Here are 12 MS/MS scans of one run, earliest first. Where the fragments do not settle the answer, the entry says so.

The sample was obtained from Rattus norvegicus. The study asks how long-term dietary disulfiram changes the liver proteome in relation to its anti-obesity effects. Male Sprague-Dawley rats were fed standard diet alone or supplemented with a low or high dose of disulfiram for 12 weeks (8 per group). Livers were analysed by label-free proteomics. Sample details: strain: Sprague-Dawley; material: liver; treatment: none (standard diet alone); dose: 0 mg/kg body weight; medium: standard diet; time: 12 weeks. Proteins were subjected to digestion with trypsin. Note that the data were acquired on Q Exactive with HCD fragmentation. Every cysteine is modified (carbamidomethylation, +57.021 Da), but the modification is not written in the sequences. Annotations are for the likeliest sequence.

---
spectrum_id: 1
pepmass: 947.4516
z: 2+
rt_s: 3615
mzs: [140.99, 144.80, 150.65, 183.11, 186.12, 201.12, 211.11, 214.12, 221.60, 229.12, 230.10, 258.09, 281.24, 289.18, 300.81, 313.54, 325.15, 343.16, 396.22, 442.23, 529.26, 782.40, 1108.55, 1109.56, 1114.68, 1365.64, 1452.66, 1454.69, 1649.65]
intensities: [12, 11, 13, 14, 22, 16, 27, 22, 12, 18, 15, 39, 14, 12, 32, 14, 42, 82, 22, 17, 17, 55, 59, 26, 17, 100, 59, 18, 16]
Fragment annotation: 782.40 -> y6 | 1108.55 -> y9 +PTQ | 1365.64 -> y11 +PC | 1452.66 -> y12 +S | 229.12 -> b2 +EV | 343.16 -> b3 +N | 442.23 -> b4 +V | 529.26 -> b5 +S | 211.11 -> b2-H2O | 325.15 -> b3-H2O | 201.12 -> a2 | 186.12 -> internal VN-CO | 214.12 -> internal VN | 230.10 -> internal PC-CO | 258.09 -> internal PC
Ranked matches: {"EVNVSPCPTQPCQLHK": "strong"}
Molecular formula: C79H128N24O26S2; Mass error: +0.7 ppm; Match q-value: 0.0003; Source protein: NPC intracellular cholesterol transporter 2 (Npc2, F7FJQ3)

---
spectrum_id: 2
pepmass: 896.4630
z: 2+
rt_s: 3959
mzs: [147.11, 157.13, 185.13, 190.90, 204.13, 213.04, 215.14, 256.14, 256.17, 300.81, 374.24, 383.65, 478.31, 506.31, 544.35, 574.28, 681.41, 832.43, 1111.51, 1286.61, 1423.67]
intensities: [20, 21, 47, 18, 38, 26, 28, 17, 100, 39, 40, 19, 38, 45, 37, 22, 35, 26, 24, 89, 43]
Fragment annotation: 147.11 -> y1 +K | 204.13 -> y2 +G | 374.24 -> y4 +GL | 544.35 -> y6 +GI | 681.41 -> y7 +H | 1286.61 -> y13 | 1423.67 -> y14 +H | 185.13 -> b2 +AL | 256.17 -> b3 +A | 506.31 -> b5 +LH | 1111.51 -> b11 | 157.13 -> a2 | 478.31 -> a5
Ranked matches: {"ALALHGTCTGEHGIGLGK": "very strong"}
Molecular formula: C76H126N24O24S; Mass error: +0.9 ppm; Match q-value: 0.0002; Source protein: D-lactate dehydrogenase (cytochrome) (Ldhd, Q7TPJ4)

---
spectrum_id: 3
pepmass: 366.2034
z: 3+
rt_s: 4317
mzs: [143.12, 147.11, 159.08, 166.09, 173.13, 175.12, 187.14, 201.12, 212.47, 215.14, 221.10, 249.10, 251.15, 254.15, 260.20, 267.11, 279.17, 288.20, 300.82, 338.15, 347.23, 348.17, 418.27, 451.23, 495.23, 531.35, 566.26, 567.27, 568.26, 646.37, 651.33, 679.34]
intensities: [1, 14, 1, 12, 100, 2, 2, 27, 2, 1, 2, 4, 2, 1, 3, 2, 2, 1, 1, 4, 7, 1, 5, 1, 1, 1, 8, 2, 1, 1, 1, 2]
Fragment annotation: 147.11 -> y1 +K | 260.20 -> y2 +L | 347.23 -> y3 +S | 418.27 -> y4 +A | 531.35 -> y5 +L | 646.37 -> y6 +D | 338.15 -> b3 +AEH | 451.23 -> b4 +L | 566.26 -> b5 +D | 679.34 -> b6 +L | 201.12 -> y4-NH3++
Ranked matches: {"AEHLDLASLK": "very strong"}
Molecular formula: C48H81N13O16; Mass error: -3.7 ppm; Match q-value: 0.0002

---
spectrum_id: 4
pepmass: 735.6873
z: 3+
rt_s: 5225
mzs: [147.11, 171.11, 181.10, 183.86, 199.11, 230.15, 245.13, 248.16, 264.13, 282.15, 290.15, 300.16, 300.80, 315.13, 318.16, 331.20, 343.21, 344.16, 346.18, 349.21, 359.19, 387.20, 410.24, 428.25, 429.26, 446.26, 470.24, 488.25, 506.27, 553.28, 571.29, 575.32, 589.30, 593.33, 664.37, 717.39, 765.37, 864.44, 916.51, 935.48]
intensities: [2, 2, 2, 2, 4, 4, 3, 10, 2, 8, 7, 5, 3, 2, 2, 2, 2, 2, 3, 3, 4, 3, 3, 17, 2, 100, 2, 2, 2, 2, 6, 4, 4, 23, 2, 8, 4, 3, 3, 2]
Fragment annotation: 343.21 -> y3 +PAR | 506.27 -> y4 +Y | 765.37 -> y6 +CV | 864.44 -> y7 +V | 935.48 -> y8 +A | 245.13 -> y4-NH3++ | 282.15 -> b3-NH3
Ranked matches: {"ALNM[Oxidation]HDEGITTAAVCVYPAR": "strong"}
Molecular formula: C93H149N27O31S2; Mass error: +2.1 ppm; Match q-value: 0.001; Source protein: deoxyribose-phosphate aldolase (Dera, F1M1H0)

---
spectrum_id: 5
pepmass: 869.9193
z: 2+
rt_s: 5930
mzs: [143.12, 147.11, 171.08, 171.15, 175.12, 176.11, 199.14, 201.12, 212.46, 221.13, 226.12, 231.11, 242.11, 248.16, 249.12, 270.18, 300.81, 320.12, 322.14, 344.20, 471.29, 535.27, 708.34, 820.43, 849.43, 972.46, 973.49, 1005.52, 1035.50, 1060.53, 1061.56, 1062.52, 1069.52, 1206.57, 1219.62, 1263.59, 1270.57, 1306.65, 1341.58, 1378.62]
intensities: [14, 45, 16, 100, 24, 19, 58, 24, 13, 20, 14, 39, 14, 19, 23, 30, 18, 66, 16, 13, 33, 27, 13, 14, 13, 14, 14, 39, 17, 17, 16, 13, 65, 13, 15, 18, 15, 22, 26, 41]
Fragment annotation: 147.11 -> y1 +K | 535.27 -> y5 | 849.43 -> y8 +NTV | 1035.50 -> y9 +W | 1206.57 -> y11 +GN | 1263.59 -> y12 +G | 249.12 -> b2 +FT | 201.12 -> y2-NH3 | 231.11 -> b2-H2O | 344.20 -> b3-H2O | 221.13 -> a2
Ranked matches: {"FTLNGGNWNTVSETAK": "strong"}
Molecular formula: C76H115N21O26; Mass error: -4.7 ppm; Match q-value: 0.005; Source protein: Ribosomal protein S6 kinase (Rps6ka1, A0A8I6AP54)

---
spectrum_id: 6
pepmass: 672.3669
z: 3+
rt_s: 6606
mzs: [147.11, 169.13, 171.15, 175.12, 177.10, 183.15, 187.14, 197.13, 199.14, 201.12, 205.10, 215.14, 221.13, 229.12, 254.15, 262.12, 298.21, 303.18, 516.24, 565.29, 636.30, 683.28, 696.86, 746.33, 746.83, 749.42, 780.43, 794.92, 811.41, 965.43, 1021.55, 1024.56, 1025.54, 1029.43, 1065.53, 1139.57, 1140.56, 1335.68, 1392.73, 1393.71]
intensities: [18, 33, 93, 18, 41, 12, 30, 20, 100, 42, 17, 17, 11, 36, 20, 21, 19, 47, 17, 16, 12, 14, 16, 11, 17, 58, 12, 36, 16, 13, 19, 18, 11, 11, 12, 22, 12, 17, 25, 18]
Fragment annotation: 147.11 -> y1 +K | 749.42 -> y6 | 1024.56 -> y8 +FQ | 1139.57 -> y9 +D | 696.86 -> y12++ +GPV | 794.92 -> y14++ +PV | 199.14 -> b2 +VV | 298.21 -> b3 +V | 171.15 -> a2 | 169.13 -> internal PV-CO | 197.13 -> internal PV | 201.12 -> internal VE-CO | 229.12 -> internal VE | 254.15 -> internal PVG
Ranked matches: {"VVVEPVGPVDFQPETFKK": "very strong"}
Molecular formula: C95H147N21O27; Mass error: +0.7 ppm; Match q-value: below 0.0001; Source protein: Large ribosomal subunit protein mL37 (Mrpl37, Q6AXT0)

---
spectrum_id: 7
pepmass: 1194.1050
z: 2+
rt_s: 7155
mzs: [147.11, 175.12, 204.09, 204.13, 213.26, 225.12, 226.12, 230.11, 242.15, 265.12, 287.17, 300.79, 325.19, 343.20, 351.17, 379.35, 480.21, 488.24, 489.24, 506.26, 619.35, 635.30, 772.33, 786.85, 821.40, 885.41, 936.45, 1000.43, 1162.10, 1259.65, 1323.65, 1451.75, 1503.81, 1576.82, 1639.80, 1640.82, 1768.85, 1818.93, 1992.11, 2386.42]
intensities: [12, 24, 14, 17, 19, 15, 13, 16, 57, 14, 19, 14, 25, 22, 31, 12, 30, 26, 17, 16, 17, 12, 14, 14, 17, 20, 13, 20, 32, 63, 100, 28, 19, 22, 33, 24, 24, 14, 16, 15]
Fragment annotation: 147.11 -> y1 +K | 204.13 -> y2 +G | 351.17 -> y3 +M[Oxidation] | 480.21 -> y4 +E | 772.33 -> y6 +YE | 885.41 -> y7 +L | 1000.43 -> y8 +D | 1323.65 -> y11 +PII | 1451.75 -> y12 +K | 1639.80 -> y14 +ST | 1768.85 -> y15 +E | 242.15 -> b2 +IQ | 343.20 -> b3 +T | 506.26 -> b4 +Y | 619.35 -> b5 +L | 287.17 -> y3-CH4SO | 821.40 -> y7-CH4SO | 1259.65 -> y11-CH4SO | 225.12 -> b2-NH3 | 325.19 -> b3-H2O | 488.24 -> b4-H2O | 489.24 -> b4-NH3 | 230.11 -> internal QT | 265.12 -> internal TY
Ranked matches: {"IQTYLESTKPIIDLYEEM[Oxidation]GK": "very strong"}
Molecular formula: C107H171N23O36S; Mass error: -1.0 ppm; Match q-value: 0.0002; Source protein: UMP-CMP kinase (Cmpk1, Q4KM73)

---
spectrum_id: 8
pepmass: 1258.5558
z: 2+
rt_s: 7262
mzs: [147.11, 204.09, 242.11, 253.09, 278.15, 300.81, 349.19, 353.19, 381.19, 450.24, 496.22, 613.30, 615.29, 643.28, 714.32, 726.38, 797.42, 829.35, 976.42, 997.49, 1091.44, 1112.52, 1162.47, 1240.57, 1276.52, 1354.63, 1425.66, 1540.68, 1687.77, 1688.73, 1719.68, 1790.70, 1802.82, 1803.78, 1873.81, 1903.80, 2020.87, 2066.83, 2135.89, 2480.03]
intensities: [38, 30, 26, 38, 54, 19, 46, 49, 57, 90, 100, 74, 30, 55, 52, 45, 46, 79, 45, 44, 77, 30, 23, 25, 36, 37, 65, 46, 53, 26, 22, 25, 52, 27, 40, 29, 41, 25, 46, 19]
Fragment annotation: 147.11 -> y1 +K | 278.15 -> y2 +M | 349.19 -> y3 +A | 450.24 -> y4 +T | 613.30 -> y5 +Y | 726.38 -> y6 +L | 797.42 -> y7 +A | 997.49 -> y9 +AE | 1112.52 -> y10 +D | 1240.57 -> y11 +Q | 1354.63 -> y12 +N | 1425.66 -> y13 +A | 1540.68 -> y14 +D | 1687.77 -> y15 +F | 1802.82 -> y16 +D | 1873.81 -> y17 +A | 2020.87 -> y18 +F | 2135.89 -> y19 +D | 381.19 -> b4 | 496.22 -> b5 +D | 643.28 -> b6 +F | 714.32 -> b7 +A | 829.35 -> b8 +D | 976.42 -> b9 +F | 1091.44 -> b10 +D | 1162.47 -> b11 +A | 1276.52 -> b12 +N | 1719.68 -> b16 | 1790.70 -> b17 +A | 1903.80 -> b18 +L | 353.19 -> a4 | 615.29 -> a6 | 253.09 -> internal HD
Ranked matches: {"GSVHDFADFDANQDAEALYTAMK": "very strong"}
Molecular formula: C109H158N28O39S; Mass error: +0.3 ppm; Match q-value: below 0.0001

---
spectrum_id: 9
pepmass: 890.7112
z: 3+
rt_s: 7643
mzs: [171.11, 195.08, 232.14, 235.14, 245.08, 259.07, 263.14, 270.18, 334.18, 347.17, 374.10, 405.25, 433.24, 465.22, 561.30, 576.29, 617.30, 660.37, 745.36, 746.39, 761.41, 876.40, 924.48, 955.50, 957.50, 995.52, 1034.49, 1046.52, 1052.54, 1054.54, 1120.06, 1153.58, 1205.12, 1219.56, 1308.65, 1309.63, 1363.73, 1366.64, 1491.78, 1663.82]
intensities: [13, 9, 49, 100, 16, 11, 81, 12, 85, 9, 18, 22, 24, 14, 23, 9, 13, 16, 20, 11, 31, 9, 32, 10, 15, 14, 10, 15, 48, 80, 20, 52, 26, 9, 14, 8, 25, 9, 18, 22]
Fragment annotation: 1034.49 -> y10 | 1366.64 -> y13 +FGQ | 259.07 -> b2 +[Gln->pyro-Glu]-QM[Oxidation] | 374.10 -> b3 +D | 195.08 -> b2-CH4SO
Ranked matches: {"[Gln->pyro-Glu]-QM[Oxidation]DESSFTMTFFGQGYSHGVSAEK": "weak"}
Probable second peptide in the scan: YVAVMPPHIGDQPLTGAYTVTLDGR (3+, m/z 891.12): 232.14 -> y2 | 263.14 -> b2 | 334.18 -> b3 | 347.17 -> y3 | 433.24 -> b4 | 561.30 -> y5 | 660.37 -> y6 | 761.41 -> y7 | 924.48 -> y8 | 995.52 -> y9 | 1052.54 -> y10 | 1153.58 -> y11 | 1308.65 -> b12 | 1363.73 -> y13 | 1491.78 -> y14 | 1663.82 -> y16

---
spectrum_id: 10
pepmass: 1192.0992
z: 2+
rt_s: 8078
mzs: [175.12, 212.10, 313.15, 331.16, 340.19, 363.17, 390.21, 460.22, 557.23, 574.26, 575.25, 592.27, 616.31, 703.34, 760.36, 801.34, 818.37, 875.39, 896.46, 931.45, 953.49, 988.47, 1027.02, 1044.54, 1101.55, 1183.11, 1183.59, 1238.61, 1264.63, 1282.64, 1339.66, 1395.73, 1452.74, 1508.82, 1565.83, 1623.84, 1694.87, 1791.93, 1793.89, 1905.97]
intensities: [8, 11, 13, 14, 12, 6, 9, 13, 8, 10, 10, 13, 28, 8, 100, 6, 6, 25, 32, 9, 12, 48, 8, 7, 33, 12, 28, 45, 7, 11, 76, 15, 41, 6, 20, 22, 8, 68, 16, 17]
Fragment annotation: 175.12 -> y1 +R | 390.21 -> y3 +NT | 616.31 -> y5 +PE | 703.34 -> y6 +S | 760.36 -> y7 +G | 875.39 -> y8 +D | 988.47 -> y9 +L | 1101.55 -> y10 +I | 1238.61 -> y11 +H | 1339.66 -> y12 +T | 1452.74 -> y13 +I | 1565.83 -> y14 +L | 1694.87 -> y15 +E | 1791.93 -> y16 +P | 896.46 -> y16++ | 1905.97 -> y17 +N | 953.49 -> y17++ | 1027.02 -> y18++ +F | 331.16 -> b4 | 592.27 -> b6 +FN | 818.37 -> b8 +PE | 931.45 -> b9 +L | 1044.54 -> b10 +I | 1282.64 -> b12 +TH | 1395.73 -> b13 +I | 1508.82 -> b14 +L | 1623.84 -> b15 +D | 212.10 -> b3-H2O | 313.15 -> b4-H2O | 460.22 -> b5-H2O | 574.26 -> b6-H2O | 575.25 -> b6-NH3 | 801.34 -> b8-NH3 | 1264.63 -> b12-H2O | 1183.59 -> precursor-NH3++ | 340.19 -> internal PEL | 363.17 -> internal TFN
Ranked matches: {"ASATFNPELITHILDGSPENTR": "very strong"}
Molecular formula: C103H163N29O36; Mass error: +1.0 ppm; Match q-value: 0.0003; Source protein: Peroxisomal acyl-coenzyme A oxidase 1 (Acox1, P07872)

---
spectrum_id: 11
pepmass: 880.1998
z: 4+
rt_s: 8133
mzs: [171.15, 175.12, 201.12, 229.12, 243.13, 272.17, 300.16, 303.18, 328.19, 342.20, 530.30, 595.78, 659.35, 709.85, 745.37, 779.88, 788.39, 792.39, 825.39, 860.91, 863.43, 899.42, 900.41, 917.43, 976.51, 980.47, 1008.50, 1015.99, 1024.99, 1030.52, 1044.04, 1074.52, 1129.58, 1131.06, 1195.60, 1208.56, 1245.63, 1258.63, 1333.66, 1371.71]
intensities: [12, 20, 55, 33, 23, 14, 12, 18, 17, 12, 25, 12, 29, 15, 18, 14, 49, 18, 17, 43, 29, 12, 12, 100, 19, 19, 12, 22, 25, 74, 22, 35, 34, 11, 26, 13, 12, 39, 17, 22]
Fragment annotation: 229.12 -> b2 +DL | 300.16 -> b3 +A | 201.12 -> a2
Ranked matches: {"DLADELALVDVIEDKLKGEM[Oxidation]M[Oxidation]DLQHGSLFLK": "weak"}

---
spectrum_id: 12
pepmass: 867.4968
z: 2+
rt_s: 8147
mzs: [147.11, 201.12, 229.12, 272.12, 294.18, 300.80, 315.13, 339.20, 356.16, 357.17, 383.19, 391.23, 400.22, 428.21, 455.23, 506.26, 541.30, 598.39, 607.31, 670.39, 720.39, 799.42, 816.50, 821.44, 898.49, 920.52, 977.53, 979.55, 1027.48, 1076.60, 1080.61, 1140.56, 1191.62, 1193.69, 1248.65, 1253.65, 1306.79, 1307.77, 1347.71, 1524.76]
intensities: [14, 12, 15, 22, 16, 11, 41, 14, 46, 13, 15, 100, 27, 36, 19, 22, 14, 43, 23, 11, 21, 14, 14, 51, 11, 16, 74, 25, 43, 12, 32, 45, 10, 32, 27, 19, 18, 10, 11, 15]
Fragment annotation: 147.11 -> y1 +K | 598.39 -> y5 | 816.50 -> y7 +FA | 979.55 -> y8 +Y | 1080.61 -> y9 +T | 1193.69 -> y10 +I | 1306.79 -> y11 +I | 315.13 -> b4 | 428.21 -> b5 +I | 541.30 -> b6 +I | 400.22 -> a5 | 339.20 -> internal PQL
Ranked matches: {"AGADIIITYFAPQLLK": "very strong"}
Molecular formula: C83H132N18O22; Mass error: +1.5 ppm; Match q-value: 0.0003; Source protein: Delta-aminolevulinic acid dehydratase (Alad, P06214)